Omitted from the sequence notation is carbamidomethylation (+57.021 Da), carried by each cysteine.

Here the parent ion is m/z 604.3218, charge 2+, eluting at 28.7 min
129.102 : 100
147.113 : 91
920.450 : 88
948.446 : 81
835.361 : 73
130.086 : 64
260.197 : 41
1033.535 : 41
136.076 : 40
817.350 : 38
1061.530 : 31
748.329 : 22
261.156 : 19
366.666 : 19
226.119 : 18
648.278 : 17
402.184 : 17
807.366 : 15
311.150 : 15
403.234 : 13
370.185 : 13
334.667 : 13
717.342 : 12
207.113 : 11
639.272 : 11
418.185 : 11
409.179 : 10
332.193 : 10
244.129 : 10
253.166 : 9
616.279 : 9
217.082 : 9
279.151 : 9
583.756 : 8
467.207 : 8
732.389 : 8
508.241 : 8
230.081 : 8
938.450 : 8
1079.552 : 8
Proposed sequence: LRGEM[+31.9898]ESILK (high, 85%); alternatively anything else (very low, 15%)
Modified residues: dioxidation on M5
Elemental formula: C50H90N14O18S
Calculated mass: 1206.6278 Da
Mass error: +1.0 ppm
Intensity explained: 71%
Bonds covered: 5 of 9
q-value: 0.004
Measured neutral mass: 1206.629 Da
Fragment ions: y1 147.11, y2 260.20, y8 938.45, b6 748.33, b7 835.36, b7++ 418.19, b8 948.45, b9 1061.53, y1-H2O 129.10, y1-NH3 130.09, b2-NH3 253.17, b7-H2O 817.35, b7-H2O++ 409.18, a7 807.37, a8 920.45, a9 1033.54, internal ES 217.08

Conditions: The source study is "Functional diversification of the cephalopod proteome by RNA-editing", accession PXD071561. The sample was prepared from Doryteuthis pealeii. The sample was digested using trypsin. Fragmentation: HCD; instrument: Orbitrap Exploris 480.